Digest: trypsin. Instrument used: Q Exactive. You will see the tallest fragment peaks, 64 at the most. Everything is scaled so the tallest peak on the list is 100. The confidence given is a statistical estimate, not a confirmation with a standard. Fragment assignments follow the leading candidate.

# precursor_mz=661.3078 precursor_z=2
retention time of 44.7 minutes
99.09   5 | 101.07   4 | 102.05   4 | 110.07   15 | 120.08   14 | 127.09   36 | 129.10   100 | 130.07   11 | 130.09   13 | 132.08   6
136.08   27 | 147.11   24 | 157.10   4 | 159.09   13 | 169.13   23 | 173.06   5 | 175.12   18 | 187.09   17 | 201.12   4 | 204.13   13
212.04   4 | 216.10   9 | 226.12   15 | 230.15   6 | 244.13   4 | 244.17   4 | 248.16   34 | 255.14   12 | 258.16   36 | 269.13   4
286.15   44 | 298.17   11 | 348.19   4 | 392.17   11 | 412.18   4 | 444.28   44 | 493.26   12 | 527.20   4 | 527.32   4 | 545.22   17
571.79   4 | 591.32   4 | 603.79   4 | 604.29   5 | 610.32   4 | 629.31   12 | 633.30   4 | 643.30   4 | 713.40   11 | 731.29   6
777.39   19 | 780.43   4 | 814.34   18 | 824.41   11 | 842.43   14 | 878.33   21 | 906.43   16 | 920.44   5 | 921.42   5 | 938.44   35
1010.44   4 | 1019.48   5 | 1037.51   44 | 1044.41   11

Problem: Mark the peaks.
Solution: 147.11 is y1, 248.16 is y2, 444.28 is y4, 591.32 is y5, 777.39 is y6, 906.43 is y7, 603.79 is y10^2+, 173.06 is b2, 545.22 is b5, 731.29 is b6, 878.33 is b7, 129.10 is y1-18, 130.09 is y1-17, 230.15 is y2-18, 527.32 is y5-64, 713.40 is y6-64, 842.43 is y7-64, 571.79 is y10-64^2+, 527.20 is b5-18, 814.34 is b7-64, 629.31 is precursor-64^2+, 298.17 is internal-PVT, 102.05 is imm(E), 159.09 is imm(W), 604.29 is y10^2+ isotope

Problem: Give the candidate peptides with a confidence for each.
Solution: DGDKEWM[Oxidation]PVTK 99%

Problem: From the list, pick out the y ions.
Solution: y1, y2, y4, y5, y6, y7 and y10.

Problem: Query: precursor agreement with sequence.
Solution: Against the calculated m/z of 661.3083, the error is -0.7 ppm.

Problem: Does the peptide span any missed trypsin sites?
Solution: Uncut after K4; total 1.